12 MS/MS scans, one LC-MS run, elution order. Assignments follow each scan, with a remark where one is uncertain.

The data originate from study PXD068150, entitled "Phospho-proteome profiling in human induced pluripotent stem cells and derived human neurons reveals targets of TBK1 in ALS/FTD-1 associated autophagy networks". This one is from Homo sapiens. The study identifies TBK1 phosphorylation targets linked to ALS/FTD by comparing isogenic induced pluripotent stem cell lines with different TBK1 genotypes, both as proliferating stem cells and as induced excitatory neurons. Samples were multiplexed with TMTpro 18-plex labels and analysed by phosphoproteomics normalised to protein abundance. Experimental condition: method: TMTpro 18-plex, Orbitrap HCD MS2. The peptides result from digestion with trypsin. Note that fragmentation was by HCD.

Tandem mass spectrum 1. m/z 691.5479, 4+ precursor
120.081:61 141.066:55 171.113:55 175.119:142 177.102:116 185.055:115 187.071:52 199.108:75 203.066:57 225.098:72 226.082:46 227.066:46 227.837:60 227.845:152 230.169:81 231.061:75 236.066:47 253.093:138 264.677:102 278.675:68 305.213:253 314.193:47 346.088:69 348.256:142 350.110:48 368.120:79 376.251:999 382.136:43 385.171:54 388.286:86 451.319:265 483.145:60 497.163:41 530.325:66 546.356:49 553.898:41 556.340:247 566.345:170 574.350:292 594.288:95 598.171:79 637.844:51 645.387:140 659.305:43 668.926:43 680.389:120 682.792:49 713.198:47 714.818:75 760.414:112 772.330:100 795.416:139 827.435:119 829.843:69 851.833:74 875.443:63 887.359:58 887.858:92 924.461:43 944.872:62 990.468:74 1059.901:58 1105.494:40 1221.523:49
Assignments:
y1 451.319
y2 566.345
y3 680.389
y4 795.416
y5 924.461
y9^2+ 714.818
y10^2+ 772.330
y11^2+ 829.843
y12^2+ 887.359
y13^2+ 944.872
y15^2+ 1059.901
b1 376.251
b3 574.350
b4 645.387
b5 760.414
b6 875.443
b7 990.468
b8 1105.494
b13^2+ 851.833
b3-18 556.340
a1 348.256
a3 546.356
internal-PT-28 171.113
internal-AD 187.071
internal-PT 199.108
internal-DD-28 203.066
internal-DH-28 225.098
internal-DD 231.061
internal-DH 253.093
internal-DDD 346.088
internal-DDH 368.120
internal-DHE 382.136
internal-PTAD 385.171
internal-DDDH 483.145
internal-DDHE 497.163
intact tag 305.213
y12^2+ 13C 887.858
Best candidate: [+304.2071]-APTADDDDDDHDDHEDNDK[+304.2071] (prob. 99%)
Formula: C98[13C]14H165N27[15N]4O50; Error: -1.7 ppm; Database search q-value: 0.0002; Precursor neutral mass: 2762.162 Da; Order not fixed by the main ion series: P2-T3, H11-D13

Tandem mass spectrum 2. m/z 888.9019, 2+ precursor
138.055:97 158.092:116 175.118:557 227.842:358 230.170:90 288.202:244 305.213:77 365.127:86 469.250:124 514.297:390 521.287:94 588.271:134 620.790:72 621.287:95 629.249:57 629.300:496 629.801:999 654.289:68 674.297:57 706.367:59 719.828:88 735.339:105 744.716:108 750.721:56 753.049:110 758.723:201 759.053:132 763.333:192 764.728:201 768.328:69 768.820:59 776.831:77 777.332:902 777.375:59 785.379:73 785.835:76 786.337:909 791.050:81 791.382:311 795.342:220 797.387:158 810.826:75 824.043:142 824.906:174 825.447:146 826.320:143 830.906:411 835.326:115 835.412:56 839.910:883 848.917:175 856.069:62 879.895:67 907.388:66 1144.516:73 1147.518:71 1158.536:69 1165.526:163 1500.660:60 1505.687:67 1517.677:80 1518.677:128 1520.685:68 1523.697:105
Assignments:
y1 175.118
y2 288.202
y4 514.297
y6 768.328
b2 521.287
b4 706.367
b5 835.412
y1-17 158.092
y11-98 1158.536
b9-98 1165.526
precursor-98^2+ 839.910
precursor-18^2+ 879.895
intact tag 305.213
Best candidate: [+304.2071]-TDANESSSS[+79.9663]PEIR (prob. 70%); [+304.2071]-TDANESSS[+79.9663]SPEIR (prob. 10%); [+304.2071]-TDANES[+79.9663]SSSPEIR (prob. 10%); [+304.2071]-TDANESS[+79.9663]SSPEIR (prob. 5%)
Too few site-determining ions to place the modification firmly.
Precursor neutral mass: 1775.789 Da

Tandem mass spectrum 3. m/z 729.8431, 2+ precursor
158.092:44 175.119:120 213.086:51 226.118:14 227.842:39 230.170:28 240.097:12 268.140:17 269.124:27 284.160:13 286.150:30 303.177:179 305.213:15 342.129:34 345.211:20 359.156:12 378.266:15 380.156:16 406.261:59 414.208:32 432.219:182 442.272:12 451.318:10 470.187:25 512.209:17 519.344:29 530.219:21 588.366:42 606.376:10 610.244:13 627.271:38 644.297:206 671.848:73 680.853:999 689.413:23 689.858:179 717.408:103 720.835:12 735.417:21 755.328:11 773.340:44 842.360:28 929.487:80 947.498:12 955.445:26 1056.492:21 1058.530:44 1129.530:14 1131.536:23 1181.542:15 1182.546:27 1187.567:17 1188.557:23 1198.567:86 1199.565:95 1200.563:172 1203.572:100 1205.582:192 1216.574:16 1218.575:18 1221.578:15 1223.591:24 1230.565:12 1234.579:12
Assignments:
y1 175.119
y2 303.177
y3 432.219
y5 644.297
y6 773.340
b1 406.261
b2 519.344
y1-17 158.092
y2-17 286.150
y3-18 414.208
y4-17 530.219
y5-17 627.271
y6-18 755.328
y7-98 842.360
y8-98 955.445
b3-98 588.366
b4-98 717.408
b6-98 929.487
b7-98 1058.530
a1 378.266
precursor-98^2+ 680.853
precursor-18^2+ 720.835
internal-PD 213.086
internal-EPD 342.129
internal-PDEQ 470.187
intact tag 305.213
Best candidate: [+304.2071]-TIS[+79.9663]EPDEQR (prob. 99%)
Formula: C51[13C]7H97N14[15N]2O25P; Error: -0.5 ppm; Precursor neutral mass: 1457.672 Da; Order not fixed by the main ion series: P5-D6

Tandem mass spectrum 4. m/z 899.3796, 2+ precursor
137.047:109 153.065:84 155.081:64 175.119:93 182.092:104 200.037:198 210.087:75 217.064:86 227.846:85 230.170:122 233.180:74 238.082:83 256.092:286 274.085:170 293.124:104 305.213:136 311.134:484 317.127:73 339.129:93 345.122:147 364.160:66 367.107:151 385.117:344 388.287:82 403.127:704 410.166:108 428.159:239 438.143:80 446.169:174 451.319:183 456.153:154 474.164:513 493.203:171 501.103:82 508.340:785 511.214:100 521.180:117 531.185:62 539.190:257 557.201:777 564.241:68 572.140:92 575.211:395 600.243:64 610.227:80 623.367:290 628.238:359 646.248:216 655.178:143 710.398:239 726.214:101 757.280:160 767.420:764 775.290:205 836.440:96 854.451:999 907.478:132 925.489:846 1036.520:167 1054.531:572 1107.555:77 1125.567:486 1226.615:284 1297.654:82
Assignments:
y1 451.319
y2 508.340
y3 623.367
y4 710.398
y5 767.420
y6 854.451
y7 925.489
y8 1054.531
y9 1125.567
y10 1226.615
y11 1297.654
b4 501.103
b5 572.140
y6-18 836.440
y7-18 907.478
y8-18 1036.520
y9-18 1107.555
b3-98 256.092
b4-98 403.127
b5-98 474.164
b6-98 575.211
b6-18 655.178
b7-98 646.248
b7-18 726.214
b8-98 775.290
intact tag 305.213
Best candidate: [+42.0106]-SGS[+79.9663]M[+15.9949]ATAEASGSDGK[+304.2071] (prob. 70%); [+42.0106]-S[+79.9663]GSM[+15.9949]ATAEASGSDGK[+304.2071] (prob. 25%)
Too few site-determining ions to place the modification firmly.
Precursor neutral mass: 1796.745 Da

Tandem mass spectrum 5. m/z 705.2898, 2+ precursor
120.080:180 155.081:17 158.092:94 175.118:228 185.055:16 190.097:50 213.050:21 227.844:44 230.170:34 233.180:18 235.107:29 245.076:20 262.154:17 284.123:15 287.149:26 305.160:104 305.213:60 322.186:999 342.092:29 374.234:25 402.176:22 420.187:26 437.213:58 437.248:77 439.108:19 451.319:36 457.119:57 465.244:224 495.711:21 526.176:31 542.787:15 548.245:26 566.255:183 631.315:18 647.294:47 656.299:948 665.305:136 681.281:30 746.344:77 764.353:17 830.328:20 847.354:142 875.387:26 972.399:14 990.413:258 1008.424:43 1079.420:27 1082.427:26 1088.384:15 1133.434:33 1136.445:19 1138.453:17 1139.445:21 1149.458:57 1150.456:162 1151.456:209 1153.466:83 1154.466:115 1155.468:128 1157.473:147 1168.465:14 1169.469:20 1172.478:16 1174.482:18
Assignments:
y1 175.118
y2 322.186
y3 437.213
y4 566.255
y5 681.281
b1 465.244
b6 1088.384
y1-17 158.092
y2-17 305.160
y3-17 420.187
y4-18 548.245
y7-98 847.354
b3-98 631.315
b4-98 746.344
b5-98 875.387
b6-98 990.413
a1 437.248
precursor-98^2+ 656.299
internal-DE 245.076
immonium F 120.080
intact tag 305.213
Best candidate: [+304.2071]-C[+57.0215]PS[+79.9663]DEDFR (prob. 99%)
Formula: C49[13C]7H86N13[15N]2O23PS; Error: -0.3 ppm; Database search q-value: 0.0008; Precursor neutral mass: 1408.565 Da; Order not fixed by the main ion series: P2-S3

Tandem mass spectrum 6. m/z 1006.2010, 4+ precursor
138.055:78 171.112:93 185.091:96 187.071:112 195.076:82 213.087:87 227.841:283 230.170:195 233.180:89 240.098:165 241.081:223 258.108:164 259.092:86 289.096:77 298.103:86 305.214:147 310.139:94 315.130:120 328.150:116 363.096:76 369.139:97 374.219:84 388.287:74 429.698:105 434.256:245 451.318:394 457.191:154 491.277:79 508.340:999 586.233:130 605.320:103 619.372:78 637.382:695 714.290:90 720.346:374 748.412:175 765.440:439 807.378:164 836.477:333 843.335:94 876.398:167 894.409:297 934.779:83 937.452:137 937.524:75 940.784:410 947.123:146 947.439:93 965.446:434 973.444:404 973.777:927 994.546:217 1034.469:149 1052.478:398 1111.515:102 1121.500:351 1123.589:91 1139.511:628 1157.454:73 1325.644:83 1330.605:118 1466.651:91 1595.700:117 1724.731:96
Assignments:
y1 451.318
y2 508.340
y3 637.382
y4 765.440
y5 836.477
y6 937.524
y7 994.546
y8 1123.589
y10 1325.644
b1 434.256
b2 491.277
b4 605.320
b5 720.346
b6 807.378
b7 894.409
b8 965.446
b9 1052.478
b10 1139.511
b13 1466.651
b14 1595.700
b15 1724.731
y3-18 619.372
y4-17 748.412
y4-18^2+ 374.219
b7-18 876.398
b8-18 947.439
b9-18 1034.469
b10-18 1121.500
a8 937.452
a10 1111.515
internal-IG 171.112
internal-SP 185.091
internal-GE 187.071
internal-EQ-18 240.098
internal-EE-18 241.081
internal-EQ 258.108
internal-EE 259.092
internal-GAC[+57.0215] 289.096
internal-PTE-18 310.139
internal-EQG 315.130
internal-PTE 328.150
internal-C[+57.0215]SD 363.096
internal-PTEE 457.191
internal-PTEEE 586.233
internal-PTEEEQ 714.290
intact tag 305.214
Best candidate: [+304.2071]-EGGGDSSASSPTEEEQEQGEIGAC[+57.0215]SDEGTAQEGK[+304.2071] (prob. 99%)
Formula: C147[13C]14H255N41[15N]4O72S; Error: +0.0 ppm; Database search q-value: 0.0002; Precursor neutral mass: 4020.775 Da; Order not fixed by the main ion series: P11-E13, Q16-C24, S25-D26

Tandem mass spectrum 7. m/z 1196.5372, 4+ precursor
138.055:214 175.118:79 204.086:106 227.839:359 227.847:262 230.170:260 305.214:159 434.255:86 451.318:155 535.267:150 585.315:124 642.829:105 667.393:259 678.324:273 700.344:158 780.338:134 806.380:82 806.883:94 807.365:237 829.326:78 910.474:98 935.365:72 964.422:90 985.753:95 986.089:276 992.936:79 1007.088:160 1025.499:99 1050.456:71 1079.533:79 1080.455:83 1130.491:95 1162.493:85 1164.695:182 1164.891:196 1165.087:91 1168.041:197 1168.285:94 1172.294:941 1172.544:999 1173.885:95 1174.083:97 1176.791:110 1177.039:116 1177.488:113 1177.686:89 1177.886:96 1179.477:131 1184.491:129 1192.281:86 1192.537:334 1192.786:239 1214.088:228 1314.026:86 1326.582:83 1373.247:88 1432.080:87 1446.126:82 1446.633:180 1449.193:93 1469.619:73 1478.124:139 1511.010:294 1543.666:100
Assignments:
y1 451.318
y3 667.393
y5 910.474
y6 1025.499
y14^2+ 1079.533
y17^2+ 1214.088
b1 434.255
b3 678.324
b4 807.365
b7 1162.493
b11^2+ 829.326
b11-98^2+ 780.338
b13-18^2+ 935.365
b17-98^2+ 1080.455
precursor-17^4+ 1192.281
intact tag 305.214
precursor-17^4+ 13C 1192.537
precursor-17^4+ 13C2 1192.786
Best candidate: [+304.2071]-EEDEPEERS[+79.9663]GDETPGSEVPGDK[+304.2071]AAEEQGDDQDSEK[+304.2071] (prob. 85%); something unlisted (prob. 15%)
Formula: C173[13C]21H304N45[15N]6O86P; Error: -1.0 ppm; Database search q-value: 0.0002; Precursor neutral mass: 4782.120 Da; Order not fixed by the main ion series: E2-D3, P5-E7, R8-D11, E12-V18, P19-D21, K22-D29, Q31-D32, S33-E34

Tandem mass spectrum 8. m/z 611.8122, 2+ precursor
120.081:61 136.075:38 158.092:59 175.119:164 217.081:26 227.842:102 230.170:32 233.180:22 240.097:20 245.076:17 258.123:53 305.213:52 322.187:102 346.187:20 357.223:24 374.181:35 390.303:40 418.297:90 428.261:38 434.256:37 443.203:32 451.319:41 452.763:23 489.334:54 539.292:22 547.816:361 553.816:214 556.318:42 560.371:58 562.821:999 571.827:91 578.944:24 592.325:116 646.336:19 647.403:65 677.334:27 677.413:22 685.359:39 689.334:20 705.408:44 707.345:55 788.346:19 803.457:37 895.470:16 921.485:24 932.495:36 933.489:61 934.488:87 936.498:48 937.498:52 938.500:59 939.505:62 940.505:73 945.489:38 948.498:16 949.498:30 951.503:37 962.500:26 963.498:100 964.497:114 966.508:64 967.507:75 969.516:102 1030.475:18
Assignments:
y1 175.119
y2 322.187
b1 418.297
b2 489.334
b3 560.371
b4 647.403
y1-17 158.092
y7-98 707.345
b6-98 803.457
a1 390.303
precursor-98^2+ 562.821
immonium F 120.081
intact tag 305.213
Best candidate: [+304.2071]-IAASS[+79.9663]SFR (prob. 45%); [+304.2071]-IAASSS[+79.9663]FR (prob. 45%)
Too few site-determining ions to place the modification firmly.
Precursor neutral mass: 1221.610 Da

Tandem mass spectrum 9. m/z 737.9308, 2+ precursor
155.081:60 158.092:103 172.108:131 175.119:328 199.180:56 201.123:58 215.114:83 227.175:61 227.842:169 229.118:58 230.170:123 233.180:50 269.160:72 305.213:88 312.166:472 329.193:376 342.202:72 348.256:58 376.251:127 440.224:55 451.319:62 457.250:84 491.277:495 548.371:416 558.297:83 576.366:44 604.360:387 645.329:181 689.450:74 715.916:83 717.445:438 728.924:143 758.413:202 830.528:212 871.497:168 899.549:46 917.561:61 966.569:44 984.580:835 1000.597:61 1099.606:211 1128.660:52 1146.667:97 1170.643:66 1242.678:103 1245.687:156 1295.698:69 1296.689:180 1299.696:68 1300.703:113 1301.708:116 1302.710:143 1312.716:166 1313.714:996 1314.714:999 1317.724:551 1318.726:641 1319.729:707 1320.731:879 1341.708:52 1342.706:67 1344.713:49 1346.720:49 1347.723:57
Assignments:
y1 175.119
y3 329.193
y4 457.250
y5 558.297
y6 645.329
y7 758.413
y8 871.497
y9 984.580
y10 1099.606
b1 376.251
b2 491.277
b3 604.360
b4 717.445
b5 830.528
b6 917.561
b8 1146.667
y1-17 158.092
y2-17 215.114
y3-17 312.166
y4-17 440.224
y9-18 966.569
b6-18 899.549
b7-18 1000.597
b8-18 1128.660
a1 348.256
a3 576.366
a4 689.450
precursor-18^2+ 728.924
internal-PG 155.081
internal-LL-28 199.180
internal-LS 201.123
internal-LL 227.175
internal-DL 229.118
internal-DLL 342.202
intact tag 305.213
Best candidate: [+304.2071]-ADLLLSTQPGR (prob. 99%)
Formula: C58[13C]7H112N16[15N]2O20; Error: -0.4 ppm; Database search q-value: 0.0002; Precursor neutral mass: 1473.847 Da; Order not fixed by the main ion series: P9-G10

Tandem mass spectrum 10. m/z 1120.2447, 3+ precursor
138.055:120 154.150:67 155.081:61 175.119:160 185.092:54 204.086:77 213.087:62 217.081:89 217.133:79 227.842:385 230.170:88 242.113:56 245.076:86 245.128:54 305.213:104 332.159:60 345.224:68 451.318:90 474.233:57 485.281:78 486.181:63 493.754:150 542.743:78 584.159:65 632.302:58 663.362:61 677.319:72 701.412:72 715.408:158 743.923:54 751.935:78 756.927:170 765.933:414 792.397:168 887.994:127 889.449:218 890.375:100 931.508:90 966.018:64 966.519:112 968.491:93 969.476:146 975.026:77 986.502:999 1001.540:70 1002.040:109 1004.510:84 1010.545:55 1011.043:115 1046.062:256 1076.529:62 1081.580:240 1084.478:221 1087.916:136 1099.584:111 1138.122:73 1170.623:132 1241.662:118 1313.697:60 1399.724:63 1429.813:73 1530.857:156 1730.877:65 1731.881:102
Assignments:
y1 175.119
y3 345.224
y8 890.375
y10 1084.478
y10^2+ 542.743
b9 1429.813
b9^2+ 715.408
b10 1530.857
b10^2+ 765.933
b12^2+ 887.994
b13^2+ 931.508
b14^2+ 975.026
b15^2+ 1010.545
b16^2+ 1046.062
b17^2+ 1081.580
b18^2+ 1138.122
y5-98 485.281
y8-98 792.397
y9-98 889.449
y10-98 986.502
y10-98^2+ 493.754
y11-98 1099.584
y12-98 1170.623
y13-98 1241.662
y15-98 1399.724
y18-98 1730.877
b10-18^2+ 756.927
b14-18^2+ 966.018
b14-17^2+ 966.519
b15-18^2+ 1001.540
internal-PG 155.081
internal-PF-28 217.133
internal-PGS 242.113
internal-PF 245.128
internal-PFS 332.159
intact tag 305.213
b15-18^2+ 13C 1002.040
b15^2+ 13C 1011.043
y18-98 13C 1731.881
Best candidate: [+304.2071]-SK[+304.2071]VSSSSGTTPFSSAAALPPGSYAS[+79.9663]LGR (prob. 90%); [+304.2071]-SK[+304.2071]VSSSSGTTPFSSAAALPPGS[+79.9663]YASLGR (prob. 5%)
Too few site-determining ions to place the modification firmly.
Formula: C131[13C]14H235N34[15N]4O50P; Error: +0.6 ppm; Precursor neutral mass: 3357.712 Da; Order not fixed by the main ion series: S1-T9, P11-F12, G21-S25, L26-G27

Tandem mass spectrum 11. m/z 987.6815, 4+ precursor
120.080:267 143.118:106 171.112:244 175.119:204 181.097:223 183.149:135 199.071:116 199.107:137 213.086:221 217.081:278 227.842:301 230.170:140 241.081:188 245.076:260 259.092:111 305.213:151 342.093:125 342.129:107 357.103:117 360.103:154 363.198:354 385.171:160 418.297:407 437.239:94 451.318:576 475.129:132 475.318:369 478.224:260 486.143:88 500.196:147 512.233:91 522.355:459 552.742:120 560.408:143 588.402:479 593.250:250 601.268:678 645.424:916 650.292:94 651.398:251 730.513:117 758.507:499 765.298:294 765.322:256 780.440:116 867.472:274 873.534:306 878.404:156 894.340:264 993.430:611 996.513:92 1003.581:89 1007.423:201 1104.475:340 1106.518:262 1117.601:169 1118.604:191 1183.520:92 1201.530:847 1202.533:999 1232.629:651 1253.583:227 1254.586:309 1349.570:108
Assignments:
y1 175.119
y3 363.198
y4 478.224
y5 593.250
y7 765.298
y8 894.340
y9 1007.423
y10 1104.475
y10^2+ 552.742
y11 1201.530
y11^2+ 601.268
b1 418.297
b2 475.318
b3 588.402
b4 645.424
b5 758.507
b6 873.534
b8 1117.601
b9 1232.629
y11-18 1183.520
a3 560.408
a5 730.513
internal-GL-28 143.118
internal-GL 171.112
internal-PT-18 181.097
internal-DT-18 199.071
internal-PT 199.107
internal-DP 213.086
internal-DT 217.081
internal-EE-18 241.081
internal-DE 245.076
internal-EE 259.092
internal-DED-18 342.093
internal-DED 360.103
internal-DPTA 385.171
internal-PPLE 437.239
internal-DEDD 475.129
internal-PTADD 500.196
internal-PLEGD 512.233
intact tag 305.213
b8 13C 1118.604
y11 13C 1202.533
Best candidate: [+304.2071]-LGLGIDEDDPTADDTS[+79.9663]AAVTEEM[+15.9949]PPLEGDDDTSR (prob. 35%); [+304.2071]-LGLGIDEDDPT[+79.9663]ADDTSAAVTEEM[+15.9949]PPLEGDDDTSR (prob. 20%); [+304.2071]-LGLGIDEDDPTADDTSAAVT[+79.9663]EEM[+15.9949]PPLEGDDDTSR (prob. 20%); [+304.2071]-LGLGIDEDDPTADDT[+79.9663]SAAVTEEM[+15.9949]PPLEGDDDTSR (prob. 20%)
Too few site-determining ions to place the modification firmly.
Precursor neutral mass: 3946.697 Da

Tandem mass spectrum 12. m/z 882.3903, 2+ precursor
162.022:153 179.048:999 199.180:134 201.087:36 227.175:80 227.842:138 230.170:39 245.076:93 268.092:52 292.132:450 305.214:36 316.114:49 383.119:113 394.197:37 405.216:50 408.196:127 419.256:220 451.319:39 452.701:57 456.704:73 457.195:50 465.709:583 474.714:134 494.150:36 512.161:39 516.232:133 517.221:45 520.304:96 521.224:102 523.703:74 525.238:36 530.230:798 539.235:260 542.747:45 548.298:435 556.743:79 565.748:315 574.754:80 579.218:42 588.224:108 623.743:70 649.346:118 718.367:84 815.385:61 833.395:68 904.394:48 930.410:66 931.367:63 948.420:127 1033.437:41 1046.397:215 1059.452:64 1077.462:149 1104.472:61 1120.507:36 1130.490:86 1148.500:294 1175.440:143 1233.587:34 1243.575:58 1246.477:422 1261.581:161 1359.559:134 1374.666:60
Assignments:
y1 179.048
y2 292.132
y3 405.216
b1 419.256
b2 548.298
b3 649.346
b5 931.367
b6 1046.397
b7 1175.440
b8 1246.477
b9 1359.559
b7-98 1077.462
b8-98 1148.500
b9-98 1261.581
b10-98 1374.666
a2 520.304
internal-LL-28 199.180
internal-EA 201.087
internal-LL 227.175
internal-DE 245.076
internal-DEA 316.114
intact tag 305.214
Best candidate: [+304.2071]-NETS[+79.9663]DDEALLLC[+57.0215] (prob. 95%)
Formula: C63[13C]7H116N15[15N]2O31PS; Error: +0.2 ppm; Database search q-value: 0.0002; Precursor neutral mass: 1762.766 Da; Order not fixed by the main ion series: S4-D5